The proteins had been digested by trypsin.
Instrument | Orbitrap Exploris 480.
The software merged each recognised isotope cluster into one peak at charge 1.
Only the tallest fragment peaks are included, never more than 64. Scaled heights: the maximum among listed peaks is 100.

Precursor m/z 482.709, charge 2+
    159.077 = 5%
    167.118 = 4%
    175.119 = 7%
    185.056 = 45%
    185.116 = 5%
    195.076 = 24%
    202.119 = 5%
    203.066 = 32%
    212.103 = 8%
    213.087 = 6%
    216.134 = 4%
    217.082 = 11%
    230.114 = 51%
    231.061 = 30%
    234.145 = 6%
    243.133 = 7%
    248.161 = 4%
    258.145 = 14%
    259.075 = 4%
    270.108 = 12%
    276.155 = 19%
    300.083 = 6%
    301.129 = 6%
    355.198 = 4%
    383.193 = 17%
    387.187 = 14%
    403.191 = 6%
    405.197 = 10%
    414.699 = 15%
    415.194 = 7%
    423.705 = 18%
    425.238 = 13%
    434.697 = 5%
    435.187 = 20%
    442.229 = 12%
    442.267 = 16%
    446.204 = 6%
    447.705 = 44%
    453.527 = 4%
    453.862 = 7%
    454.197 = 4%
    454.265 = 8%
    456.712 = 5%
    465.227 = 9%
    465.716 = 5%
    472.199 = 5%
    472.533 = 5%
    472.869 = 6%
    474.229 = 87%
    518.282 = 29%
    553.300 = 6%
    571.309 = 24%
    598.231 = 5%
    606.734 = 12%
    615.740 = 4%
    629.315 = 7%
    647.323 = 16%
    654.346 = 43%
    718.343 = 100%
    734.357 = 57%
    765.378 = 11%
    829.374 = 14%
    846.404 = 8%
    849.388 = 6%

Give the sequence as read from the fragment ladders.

A precursor at m/z 482.709 with charge 2+ means a neutral mass of 963.403 Da.

We read the y series from the C-terminus, starting from water plus a proton (19.018):
y2 276.155: +257.137 = a gap (could be E + K, or R + T, in either order)
y3 405.197: +129.042 = E
y4 518.282: +113.085 = L/I
y5 647.323: +129.041 = E
y6 734.357: +87.034 = S
y7 849.388: +115.031 = a mass that would fit D
Going from the last y ion to the whole peptide (MH+): 115.02 = D

Putting the steps together: D{115.031}SELE{257.137}. This is not a full sequence. Each L may be isoleucine.

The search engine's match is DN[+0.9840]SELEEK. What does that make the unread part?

Gap 115.031 -> N[+0.9840] (115.027)
Gap 257.137 -> EK (257.138)
Calculated mass 963.403 Da; observed 963.403 Da.

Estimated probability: 0.99
Labelled peaks:
* 203.066 = a2
* 231.061 = b2
* 258.145 = y2-H2O
* 276.155 = y2
* 300.083 = b3-H2O
* 387.187 = y3-H2O
* 405.197 = y3
* 518.282 = y4
* 629.315 = y5-H2O
* 647.323 = y5
* 734.357 = y6
* 849.388 = y7